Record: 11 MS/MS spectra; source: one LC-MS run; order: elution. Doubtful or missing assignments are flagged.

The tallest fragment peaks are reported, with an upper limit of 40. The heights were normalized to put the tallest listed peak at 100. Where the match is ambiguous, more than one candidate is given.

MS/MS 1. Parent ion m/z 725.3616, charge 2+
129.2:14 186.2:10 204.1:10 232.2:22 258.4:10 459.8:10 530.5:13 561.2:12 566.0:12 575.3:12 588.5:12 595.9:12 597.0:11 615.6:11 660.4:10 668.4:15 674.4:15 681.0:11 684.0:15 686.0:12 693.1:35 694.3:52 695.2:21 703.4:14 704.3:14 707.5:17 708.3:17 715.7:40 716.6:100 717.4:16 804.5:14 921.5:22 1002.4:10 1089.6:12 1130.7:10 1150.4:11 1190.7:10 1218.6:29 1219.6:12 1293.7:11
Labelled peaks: nothing assigned
Best hit: none found

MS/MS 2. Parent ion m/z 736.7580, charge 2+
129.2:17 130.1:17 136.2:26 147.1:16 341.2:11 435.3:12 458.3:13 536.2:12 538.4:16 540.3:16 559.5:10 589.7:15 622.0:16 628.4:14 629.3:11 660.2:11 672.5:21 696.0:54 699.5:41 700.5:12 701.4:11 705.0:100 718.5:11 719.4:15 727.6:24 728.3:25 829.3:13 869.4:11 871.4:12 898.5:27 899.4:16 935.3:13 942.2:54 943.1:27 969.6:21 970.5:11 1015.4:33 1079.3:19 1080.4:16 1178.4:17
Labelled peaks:
147.1,y1 +K
538.4,y4 +C[Carbamidomethyl]C[Carbamidomethyl]A
1079.3,y9
540.3,y9++
622.0,y10++ +Y
672.5,y11++ +T
935.3,b8
129.2,y1-H2O
130.1,y1-NH3
136.2,Y immonium
1080.4,y9 iso1
Best hit: ETYGEM[Oxidation]ADC[Carbamidomethyl]C[Carbamidomethyl]AK with a sodium ion in place of a proton (+21.982 Da); the site is not settled (probable)

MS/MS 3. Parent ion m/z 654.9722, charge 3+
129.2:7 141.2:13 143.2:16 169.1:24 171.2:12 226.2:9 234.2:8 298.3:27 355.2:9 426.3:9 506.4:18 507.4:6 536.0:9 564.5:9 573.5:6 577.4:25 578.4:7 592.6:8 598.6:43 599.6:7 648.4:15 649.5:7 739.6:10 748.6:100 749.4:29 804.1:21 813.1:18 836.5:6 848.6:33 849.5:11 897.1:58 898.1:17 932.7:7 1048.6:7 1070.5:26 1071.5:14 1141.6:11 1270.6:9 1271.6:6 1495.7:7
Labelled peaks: nothing assigned
Best hit: unassigned

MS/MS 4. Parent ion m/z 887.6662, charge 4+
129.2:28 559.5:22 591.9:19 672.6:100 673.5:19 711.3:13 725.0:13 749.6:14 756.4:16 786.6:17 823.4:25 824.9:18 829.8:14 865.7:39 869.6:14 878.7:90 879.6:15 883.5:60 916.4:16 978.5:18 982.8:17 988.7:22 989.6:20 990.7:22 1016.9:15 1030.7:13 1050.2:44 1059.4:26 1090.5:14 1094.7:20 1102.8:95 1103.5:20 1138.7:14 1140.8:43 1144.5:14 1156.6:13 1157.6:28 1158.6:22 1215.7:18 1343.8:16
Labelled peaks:
559.5,y9++
1343.8,y11 +PE
672.6,y11++
786.6,y13++ +LD
1050.2,y18++
1059.4,y28+++
916.4,b9
591.9,b11++ +EH
725.0,b13++ +EH
829.8,b15++ +PL
988.7,b18++ +TSE
1102.8,b20++ +LD
1215.7,b22++ +PE
129.2,y1-H2O
Best hit: KNEEDGGADEHEHPLTSELDPEKEQEIETIK via the M+1 peak (probable)
Chemical formula: C148H232N40O61
Theoretical neutral mass: 3545.6282 Da
Share of listed intensity explained: 42%

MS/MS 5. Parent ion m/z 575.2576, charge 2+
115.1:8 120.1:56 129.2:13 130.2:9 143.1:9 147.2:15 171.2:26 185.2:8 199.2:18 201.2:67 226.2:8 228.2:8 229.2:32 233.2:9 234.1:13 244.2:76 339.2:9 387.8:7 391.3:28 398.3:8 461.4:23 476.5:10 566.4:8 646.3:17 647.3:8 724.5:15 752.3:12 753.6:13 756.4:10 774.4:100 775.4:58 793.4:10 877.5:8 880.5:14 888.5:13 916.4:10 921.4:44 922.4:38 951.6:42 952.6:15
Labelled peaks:
147.2,y1 +K
234.1,y2 +S
339.2,y5++ +YE[Cation:Na]E
774.4,y6 +P
387.8,y6++
921.4,y7 +F
461.4,y7++
229.2,b2 +DL
916.4,b7
756.4,y6-H2O
201.2,a2
566.4,prec-H2O++
120.1,F immonium
775.4,y6 iso1
Best hit: DLFPYEESK + a sodium ion in place of a proton (+21.982 Da) (site open) (probable)

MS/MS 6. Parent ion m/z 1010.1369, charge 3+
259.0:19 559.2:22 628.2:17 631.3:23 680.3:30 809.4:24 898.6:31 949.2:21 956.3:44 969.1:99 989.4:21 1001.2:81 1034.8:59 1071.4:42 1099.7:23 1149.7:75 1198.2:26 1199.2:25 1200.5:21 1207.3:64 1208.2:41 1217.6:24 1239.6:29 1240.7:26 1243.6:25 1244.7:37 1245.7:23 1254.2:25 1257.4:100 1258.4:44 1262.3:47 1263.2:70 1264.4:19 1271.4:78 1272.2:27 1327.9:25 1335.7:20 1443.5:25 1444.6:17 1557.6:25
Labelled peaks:
989.4,y8
1335.7,y11 +AC[Carbamidomethyl]D
898.6,y15++
949.2,y16++ +T
1034.8,y18++ +GN
1149.7,y20++ +TE
1207.3,y21++ +D
1271.4,y22++ +Q
1327.9,y23++ +I
1198.2,y21-H2O++
1262.3,y22-H2O++
Best hit: ASTNIQDTEGNTPLHLAC[Carbamidomethyl]DEERVEEAK via the M+1 peak (likely) / ASTNIQDTEGN[Deamidated]TPLHLAC[Carbamidomethyl]DEERVEEAK (unlikely)
The 1 Da shift has two readings: isotope or deamidation.

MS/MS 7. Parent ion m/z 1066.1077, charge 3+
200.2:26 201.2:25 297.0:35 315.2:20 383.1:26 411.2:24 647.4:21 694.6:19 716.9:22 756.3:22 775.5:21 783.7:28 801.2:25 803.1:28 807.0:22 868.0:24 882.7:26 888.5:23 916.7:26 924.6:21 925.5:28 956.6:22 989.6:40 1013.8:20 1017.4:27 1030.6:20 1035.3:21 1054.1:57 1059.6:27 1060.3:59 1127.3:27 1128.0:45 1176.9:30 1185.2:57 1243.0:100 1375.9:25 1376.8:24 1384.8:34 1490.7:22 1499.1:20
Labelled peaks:
647.4,y5
1490.7,y12
868.0,y14++ +N[Deamidated]E
925.5,y15++ +D
989.6,y16++ +E
1054.1,y17++ +E
1128.0,y18++ +F
1185.2,y19++ +D
1243.0,y20++ +D
1384.8,y23++ +GNL
1499.1,y25++ +DI
200.2,b2 +QA
315.2,b3 +D
297.0,b3-H2O
411.2,b4-NH3
1017.4,b18-H2O++ or y26-H2O+++
1176.9,y19-NH3++ or y19-H2O++
1060.3,prec-H2O+++
Best hit: QADIGNLDDFEEDN[Deamidated]EDDDENRVNQEEK (unlikely) / QADIGNLDDFEEDNEDDDEN[Deamidated]RVNQEEK (unlikely) / QADIGNLDDFEEDNEDDDENRVNQEEK via the M+1 peak (unlikely) / QADIGNLDDFEEDNEDDDENRVN[Deamidated]QEEK (unlikely)

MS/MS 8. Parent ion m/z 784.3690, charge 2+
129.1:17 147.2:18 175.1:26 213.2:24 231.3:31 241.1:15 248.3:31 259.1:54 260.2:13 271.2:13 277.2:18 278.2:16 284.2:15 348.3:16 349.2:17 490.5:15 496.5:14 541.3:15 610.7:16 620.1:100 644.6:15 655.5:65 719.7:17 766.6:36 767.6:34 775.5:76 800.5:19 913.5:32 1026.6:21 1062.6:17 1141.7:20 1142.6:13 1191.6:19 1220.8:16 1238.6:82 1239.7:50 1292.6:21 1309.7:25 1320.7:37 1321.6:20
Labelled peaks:
147.2,y1 +K
248.3,y2 +T
800.5,y6
913.5,y7 +L
1026.6,y8 +I
1141.7,y9 +D
1238.6,y10 +P
620.1,y10++
1309.7,y11 +A
259.1,b2 +EE
1320.7,b11
129.1,y1-H2O
1220.8,y10-H2O
241.1,b2-H2O
231.3,a2
655.5,y11++ or b6
1292.6,a11 or y11-NH3
775.5,prec-H2O++
1142.6,y9 iso1
1239.7,y10 iso1
1321.6,b11 iso1
Best hit: EEAPDILC[Carbamidomethyl]LQETK + a sodium ion in place of a proton (+21.982 Da) (site open) (probable)

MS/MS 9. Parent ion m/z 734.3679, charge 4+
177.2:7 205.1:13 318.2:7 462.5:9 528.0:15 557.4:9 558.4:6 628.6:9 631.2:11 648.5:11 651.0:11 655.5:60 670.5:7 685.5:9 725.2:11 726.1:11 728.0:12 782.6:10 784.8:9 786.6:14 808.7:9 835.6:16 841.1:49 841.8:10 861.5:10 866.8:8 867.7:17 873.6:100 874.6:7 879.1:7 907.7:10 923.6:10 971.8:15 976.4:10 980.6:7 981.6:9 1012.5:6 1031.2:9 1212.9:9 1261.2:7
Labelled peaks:
557.4,y4
685.5,y5 +K
786.6,y6 +T
923.6,y7 +H
462.5,y7++
528.0,y8++ +M
835.6,y14++
879.1,y15++ +S
907.7,y16++ +G
976.4,y17++ +H
784.8,y20+++ +SEK[Carbamidomethyl]
808.7,y21+++ +A
841.1,y22+++ +P
873.6,y23+++ +P
205.1,b2 +GF
318.2,b3 +L
670.5,b7
177.2,a2
Best hit: GFLPPASEK[Carbamidomethyl]HGSWGSGLDMHTKPWVR (possible) / GFLPPASEKH[Carbamidomethyl]GSWGSGLDMHTKPWVR (unlikely)
Too few site-determining ions to place the modification firmly.

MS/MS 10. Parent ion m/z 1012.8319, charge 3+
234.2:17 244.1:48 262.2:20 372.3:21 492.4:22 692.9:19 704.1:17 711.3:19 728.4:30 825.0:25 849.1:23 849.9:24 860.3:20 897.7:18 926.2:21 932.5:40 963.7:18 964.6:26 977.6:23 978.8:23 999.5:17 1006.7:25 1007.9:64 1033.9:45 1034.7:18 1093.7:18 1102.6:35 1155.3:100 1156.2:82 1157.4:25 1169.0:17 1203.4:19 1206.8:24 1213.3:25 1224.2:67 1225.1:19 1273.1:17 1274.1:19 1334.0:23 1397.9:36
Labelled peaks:
244.1,y2 +PK
372.3,y3 +K
977.6,y8
1155.3,y20++
1273.1,y22++ +VH
262.2,b2 +NF
492.4,b4 +TE
728.4,b6 +VH
704.1,b12++
860.3,b15++ +IQA
711.3,b6-NH3
234.2,a2
Best hit: NFTEVHPDYGSHIQALLDKYNAEKPK and a sodium ion in place of a proton (+21.982 Da), position not fixed by the fragments (possible)

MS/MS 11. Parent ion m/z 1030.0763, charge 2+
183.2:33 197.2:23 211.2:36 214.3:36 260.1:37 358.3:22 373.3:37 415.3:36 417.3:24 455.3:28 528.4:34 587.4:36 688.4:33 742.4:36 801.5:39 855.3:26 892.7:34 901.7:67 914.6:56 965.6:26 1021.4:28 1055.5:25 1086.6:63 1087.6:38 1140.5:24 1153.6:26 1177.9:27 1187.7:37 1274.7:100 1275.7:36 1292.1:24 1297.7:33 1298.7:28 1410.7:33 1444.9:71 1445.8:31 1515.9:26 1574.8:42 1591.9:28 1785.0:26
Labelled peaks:
417.3,y5
587.4,y7 +GL
688.4,y8 +T
801.5,y9 +I
914.6,y10 +L
1086.6,y12 +GN[Deamidated]
1187.7,y13 +T
1274.7,y14 +S
1444.9,y16 +GI
1591.9,y17 +F
901.7,y19++ +PL
1785.0,b18
1021.4,prec-H2O++
1087.6,y12 iso1
1275.7,y14 iso1
1445.8,y16 iso1
Best hit: KEPLFGISTGN[Deamidated]LITGLAAGAK (confident)
Chemical formula: C93H155N23O29
Theoretical neutral mass: 2058.1361 Da
Share of listed intensity explained: 49%

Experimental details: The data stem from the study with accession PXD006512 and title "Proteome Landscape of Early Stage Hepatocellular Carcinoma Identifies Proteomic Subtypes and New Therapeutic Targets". Biological source: Homo sapiens. Tissue lysed in T-PER, FASP tryptic digestion, high-pH reversed-phase tip fractionation into 6 fractions; nanoLC (C18, 78 min gradient) on Orbitrap Fusion, label-free DDA with HCD and ion-trap MS2. The peptides result from digestion with trypsin. For these measurements the instrument was Orbitrap Fusion and fragmentation was done by HCD. Expect fragment mass errors of up to 0.5 m/z.